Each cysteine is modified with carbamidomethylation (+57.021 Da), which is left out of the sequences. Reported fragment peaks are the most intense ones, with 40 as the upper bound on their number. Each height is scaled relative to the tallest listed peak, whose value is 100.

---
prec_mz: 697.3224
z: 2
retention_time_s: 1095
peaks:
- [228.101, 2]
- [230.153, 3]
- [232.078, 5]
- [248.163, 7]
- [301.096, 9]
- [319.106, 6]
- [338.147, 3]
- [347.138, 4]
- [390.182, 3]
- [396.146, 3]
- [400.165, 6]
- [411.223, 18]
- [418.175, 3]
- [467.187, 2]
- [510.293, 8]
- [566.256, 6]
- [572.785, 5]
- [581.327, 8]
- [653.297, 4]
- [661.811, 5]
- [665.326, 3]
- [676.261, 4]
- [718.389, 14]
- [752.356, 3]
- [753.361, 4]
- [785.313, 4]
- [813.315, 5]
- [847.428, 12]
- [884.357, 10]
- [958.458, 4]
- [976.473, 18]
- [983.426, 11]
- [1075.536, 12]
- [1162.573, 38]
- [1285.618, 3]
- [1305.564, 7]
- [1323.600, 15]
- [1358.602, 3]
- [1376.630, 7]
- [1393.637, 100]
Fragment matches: 248.163 [y2 +TK]; 411.223 [y3 +Y]; 510.293 [y4 +V]; 581.327 [y5 +A]; 718.389 [y6 +H]; 847.428 [y7 +E]; 976.473 [y8 +E]; 1075.536 [y9 +V]; 1162.573 [y10 +S]; 661.811 [y11²⁺ +C]; 232.078 [b2 +AC]; 319.106 [b3 +S]; 418.175 [b4 +V]; 676.261 [b6 +EE]; 813.315 [b7 +H]; 884.357 [b8 +A]; 983.426 [b9 +V]; 230.153 [y2-H2O]; 958.458 [y8-H2O]; 572.785 [y10-H2O²⁺]; 1305.564 [y11-NH3]; 653.297 [y11-NH3²⁺]; 301.096 [b3-H2O]; 400.165 [b4-H2O]; 390.182 [a4]; 1393.637 [precursor]; 338.147 [internal EHA]; 347.138 [internal CSV]; 467.187 [internal EEHA]
What it could be: {"ACSVEEHAVYTK": "99%"}
Molecular formula: C59H92N16O21S; Monoisotopic mass: 1392.6344 Da; Explained intensity: 86%; Backbone bonds with an ion: 10 of 11; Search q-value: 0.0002; Order taken from the database: T11-K12

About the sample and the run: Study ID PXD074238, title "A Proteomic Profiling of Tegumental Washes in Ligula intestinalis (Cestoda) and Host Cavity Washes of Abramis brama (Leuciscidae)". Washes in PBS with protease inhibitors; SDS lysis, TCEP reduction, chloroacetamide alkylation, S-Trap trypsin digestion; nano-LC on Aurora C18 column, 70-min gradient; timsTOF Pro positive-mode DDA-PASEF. Recorded for this sample: extract: PBS wash with protease inhibitors. The peptides result from digestion with trypsin. For these measurements the instrument was timsTOF Pro.